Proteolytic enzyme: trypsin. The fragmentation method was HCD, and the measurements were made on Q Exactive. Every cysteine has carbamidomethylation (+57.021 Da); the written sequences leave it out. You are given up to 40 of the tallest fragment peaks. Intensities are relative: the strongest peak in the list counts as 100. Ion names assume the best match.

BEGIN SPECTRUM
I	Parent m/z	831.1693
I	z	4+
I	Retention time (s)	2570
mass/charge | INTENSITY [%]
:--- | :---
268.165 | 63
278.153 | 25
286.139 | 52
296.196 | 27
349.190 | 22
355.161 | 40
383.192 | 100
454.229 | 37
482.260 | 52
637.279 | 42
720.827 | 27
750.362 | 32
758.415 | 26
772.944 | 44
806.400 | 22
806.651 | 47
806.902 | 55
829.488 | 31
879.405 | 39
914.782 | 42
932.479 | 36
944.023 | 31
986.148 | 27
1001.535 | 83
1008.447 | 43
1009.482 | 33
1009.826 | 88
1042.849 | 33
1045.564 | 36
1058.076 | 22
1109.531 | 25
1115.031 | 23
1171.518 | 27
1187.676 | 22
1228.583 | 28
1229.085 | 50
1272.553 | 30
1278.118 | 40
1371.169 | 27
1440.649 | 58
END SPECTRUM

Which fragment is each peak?
int. PVA	268.165
y2	278.153
int. VAD	286.139
b3	296.196
y3	349.190
int. PVAD	383.192
b5	482.260
y5	637.279
y12(2+)	720.827
y6	750.362
y28(4+)	806.400
y28(4+) isotope	806.651
y28(4+) 2nd isotope	806.902
y7	879.405
y8	1008.447
y26(3+)	1009.482
y26(3+) isotope	1009.826
y9	1171.518
y20(2+)	1228.583
y20(2+) isotope	1229.085
y10	1272.553
y21(2+)	1278.118
y23(2+)	1371.169
y12	1440.649

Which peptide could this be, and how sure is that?
VPVADVSVVDLTCRLEKPATYEEICQAMK [99%]